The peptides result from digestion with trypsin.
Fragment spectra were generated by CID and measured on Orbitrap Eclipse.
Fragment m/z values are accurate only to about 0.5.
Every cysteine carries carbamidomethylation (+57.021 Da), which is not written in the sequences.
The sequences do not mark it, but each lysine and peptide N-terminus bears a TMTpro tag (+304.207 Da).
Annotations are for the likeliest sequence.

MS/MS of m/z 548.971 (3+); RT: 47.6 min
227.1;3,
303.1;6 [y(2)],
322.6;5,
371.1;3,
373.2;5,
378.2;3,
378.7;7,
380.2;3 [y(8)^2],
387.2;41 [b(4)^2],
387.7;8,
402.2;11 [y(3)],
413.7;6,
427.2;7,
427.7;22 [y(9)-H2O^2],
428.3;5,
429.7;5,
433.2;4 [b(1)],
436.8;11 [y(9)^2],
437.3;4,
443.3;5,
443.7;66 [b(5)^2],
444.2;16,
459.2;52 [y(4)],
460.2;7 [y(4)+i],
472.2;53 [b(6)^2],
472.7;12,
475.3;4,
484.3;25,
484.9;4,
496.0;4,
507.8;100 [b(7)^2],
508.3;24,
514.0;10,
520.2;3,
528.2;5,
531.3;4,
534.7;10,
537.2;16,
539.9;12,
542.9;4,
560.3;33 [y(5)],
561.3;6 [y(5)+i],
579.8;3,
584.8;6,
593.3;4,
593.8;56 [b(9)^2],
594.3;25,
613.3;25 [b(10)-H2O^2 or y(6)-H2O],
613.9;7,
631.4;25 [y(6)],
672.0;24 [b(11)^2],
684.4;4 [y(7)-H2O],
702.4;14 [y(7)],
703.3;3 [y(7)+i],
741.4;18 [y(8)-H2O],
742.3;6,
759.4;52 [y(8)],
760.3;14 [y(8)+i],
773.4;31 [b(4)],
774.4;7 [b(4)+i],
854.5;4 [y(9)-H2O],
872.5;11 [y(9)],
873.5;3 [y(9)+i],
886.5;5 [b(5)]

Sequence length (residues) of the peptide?
13 residues long.

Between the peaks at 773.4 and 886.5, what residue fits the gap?
The gap comes to 113.1. The residue that fits is leucine or isoleucine (L/I), residue mass 113.1.

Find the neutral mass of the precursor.
Computed: 1643.891 Da. Method: (m/z − 1.00728) × 3.

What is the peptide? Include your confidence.
QNPEIGAATGVQR
Est. probability: 0.99

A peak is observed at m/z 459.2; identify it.
m/z 459.2 corresponds to y(4), i.e. the last 4 residues (GVQR), charge 1+.

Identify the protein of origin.
Glutathione hydrolase proenzyme (KY5_6696, A0A291QJS0), residues 545 to 557.

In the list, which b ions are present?
b1, b4, b5, b6, b7, b9 and b11.

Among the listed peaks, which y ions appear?
y2, y3, y4, y5, y6, y7, y8 and y9.